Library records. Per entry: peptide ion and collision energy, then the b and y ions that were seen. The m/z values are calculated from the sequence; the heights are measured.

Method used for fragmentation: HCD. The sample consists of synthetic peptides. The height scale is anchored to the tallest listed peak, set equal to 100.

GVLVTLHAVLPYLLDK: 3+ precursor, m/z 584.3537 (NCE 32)
147.113   22.0 y1 | 157.097   77.0 b2 | 262.140   44.0 y2 | 270.181   44.0 b3 | 369.250   4.0 b4 |
374.716   32.0 y6++ | 375.224   47.0 y3 | 396.242   2.0 b8++ | 431.258   3.0 y7++ | 470.297   2.0 b5 |
488.308   26.0 y4 | 584.840   95.0 y10++ | 641.382   16.0 y11++ | 651.371   12.0 y5 | 691.906   46.0 y12++ |
720.440   2.0 b7 | 741.440   58.0 y13++ | 748.424   100.0 y6 | 791.477   15.0 b8 | 797.982   62.0 y14++ |
861.508   34.0 y7 | 890.546   14.0 b9 | 960.576   33.0 y8 | 1003.630   3.0 b10 | 1031.614   47.0 y9 |
1168.672   22.0 y10 | 1281.757   2.0 y11 | 1382.804   3.0 y12

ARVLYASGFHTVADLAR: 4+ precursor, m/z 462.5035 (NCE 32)
175.119   23.6 y1 | 228.146   16.7 b2 | 246.156   9.7 y2 | 327.214   27.8 b3 | 359.240   38.9 y3 |
440.298   100.0 b4 | 441.743   30.6 y8++ | 474.267   19.4 y4 | 515.277   6.9 y9++ | 543.788   15.3 y10++ |
545.304   29.2 y5 | 587.304   38.9 y11++ | 603.361   65.3 b5 | 622.823   23.6 y12++ | 644.373   37.5 y6 |
674.398   16.7 b6 | 745.420   70.8 y7 | 810.431   4.2 y15++ | 882.479   18.1 y8

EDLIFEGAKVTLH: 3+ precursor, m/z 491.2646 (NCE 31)
156.077   68.0 y1 | 245.077   14.0 b2 | 269.161   6.0 y2 | 358.161   3.0 b3 | 363.219   16.0 y7++ |
370.208   6.0 y3 | 427.740   18.0 y8++ | 469.277   7.0 y4 | 501.274   100.0 y9++ | 557.816   30.0 y10++ |
597.372   6.0 y5 | 614.358   7.0 y11++ | 668.409   3.0 y6 | 671.872   2.0 y12++ | 725.430   21.0 y7 |
854.473   8.0 y8 | 1001.541   6.0 y9

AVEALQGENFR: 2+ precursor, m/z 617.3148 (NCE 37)
171.113   75.0 b2 | 175.119   21.0 y1 | 300.155   51.0 b3 | 322.187   9.0 y2 | 371.193   25.0 b4 |
436.230   24.0 y3 | 565.273   9.0 y4 | 622.294   100.0 y5 | 750.353   88.0 y6 | 863.437   59.0 y7 |
934.474   65.0 y8 | 1063.517   61.0 y9

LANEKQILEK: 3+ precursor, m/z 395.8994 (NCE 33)
147.113   100.0 y1 | 185.128   29.0 b2 | 276.155   66.0 y2 | 299.171   5.0 b3 | 342.687   3.0 b6++ |
379.742   11.0 y6++ | 389.239   57.0 y3 | 399.229   4.0 b7++ | 428.214   8.0 b4 | 444.263   13.0 y7++ |
501.285   34.0 y8++ | 502.324   40.0 y4 | 536.803   45.0 y9++ | 556.309   6.0 b5 | 630.382   43.0 y5 |
684.367   45.0 b6 | 758.477   48.0 y6 | 797.452   12.0 b7 | 887.520   35.0 y7 | 1001.563   4.0 y8

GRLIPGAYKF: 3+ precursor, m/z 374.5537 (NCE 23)
166.086   25.0 y1 | 214.130   5.0 b2 | 264.644   3.0 y4++ | 269.179   6.0 b5++ | 294.181   9.0 y2 |
297.690   4.0 b6++ | 327.214   26.0 b3 | 333.208   3.0 b7++ | 341.682   100.0 y6++ | 440.298   87.0 b4 |
457.245   9.0 y3 | 478.787   3.0 b9++ | 528.282   10.0 y4 | 585.303   32.0 y5 | 594.372   7.0 b6 |
682.356   37.0 y6

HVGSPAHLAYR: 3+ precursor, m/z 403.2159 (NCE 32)
175.119   23.0 y1 | 237.135   35.0 b2 | 239.624   1.0 b5++ | 294.156   2.0 b3 | 330.185   48.0 y5++ |
338.182   9.0 y2 | 343.672   17.0 b7++ | 365.703   8.0 y6++ | 381.188   29.0 b4 | 400.214   2.0 b8++ |
409.219   64.0 y3 | 414.230   37.0 y7++ | 457.746   6.0 y8++ | 478.241   1.0 b5 | 486.257   11.0 y9++ |
522.303   100.0 y4 | 535.791   5.0 y10++ | 549.278   53.0 b6 | 659.362   35.0 y5 | 686.337   2.0 b7 |
730.399   17.0 y6 | 827.452   14.0 y7 | 914.484   2.0 y8 | 971.506   5.0 y9

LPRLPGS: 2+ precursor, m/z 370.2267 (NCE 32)
106.050   7.0 y1 | 260.124   8.0 y3 | 313.685   19.0 y6++ | 367.245   19.0 b3 | 480.329   8.0 b4 |
529.309   13.0 y5 | 626.362   100.0 y6 | 634.404   8.0 b6

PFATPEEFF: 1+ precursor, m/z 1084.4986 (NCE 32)
166.086   16.0 y1 | 245.128   71.0 b2 | 313.155   18.0 y2 | 316.166   79.0 b3 | 417.213   61.0 b4 |
442.197   11.0 y3 | 668.293   100.0 y5 | 772.351   15.0 b7

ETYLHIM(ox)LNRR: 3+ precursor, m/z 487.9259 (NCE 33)
175.119   24.7 y1 | 231.098   9.6 b2 | 279.677   2.7 y4++ | 353.195   6.8 y5++ | 394.161   2.7 b3 |
409.737   39.7 y6++ | 445.263   5.5 y3 | 478.266   100.0 y7++ | 534.808   57.5 y8++ | 558.347   1.4 y4 |
616.340   52.1 y9++ | 644.329   2.7 b10++ | 666.864   15.1 y10++ | 705.382   1.4 y5

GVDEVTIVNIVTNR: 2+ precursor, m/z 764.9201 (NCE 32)
157.097   9.0 b2 | 175.119   15.0 y1 | 272.124   18.0 b3 | 289.162   4.0 y2 | 390.210   16.0 y3 |
401.167   24.0 b4 | 489.278   19.0 y4 | 500.235   5.0 b5 | 601.283   6.0 b6 | 602.362   8.0 y5 |
714.367   3.0 b7 | 716.405   44.0 y6 | 736.409   2.0 y13++ | 815.473   75.0 y7 | 928.557   34.0 y8 |
1029.605   100.0 y9 | 1040.562   2.0 b10 | 1128.674   20.0 y10 | 1257.716   5.0 y11 | 1372.743   5.0 y12

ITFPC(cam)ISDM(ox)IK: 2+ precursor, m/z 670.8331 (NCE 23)
147.113   2.0 y1 | 215.139   14.0 b2 | 362.207   4.0 b3 | 407.232   1.0 y3 | 441.707   1.0 y7++ |
490.233   82.0 y8++ | 522.259   1.0 y4 | 563.767   100.0 y9++ | 609.291   6.0 y5 | 614.291   5.0 y10++ |
722.375   3.0 y6 | 732.375   1.0 b6 | 882.406   4.0 y7 | 979.459   80.0 y8 | 1126.527   16.0 y9 |
1227.575   3.0 y10

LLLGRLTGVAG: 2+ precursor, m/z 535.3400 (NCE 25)
147.076   41.0 y2 | 227.175   43.0 b2 | 246.145   2.0 y3 | 303.166   3.0 y4 | 340.259   5.0 b3 |
404.214   2.0 y5 | 412.771   6.0 b8++ | 422.256   7.0 y9++ | 462.305   21.0 b9++ | 478.798   3.0 y10++ |
497.824   13.0 b10++ | 553.382   2.0 b5 | 666.466   5.0 b6 | 673.399   2.0 y7 | 730.421   27.0 y8 |
767.514   12.0 b7 | 824.535   21.0 b8 | 843.505   100.0 y9 | 923.604   73.0 b9 | 956.589   8.0 y10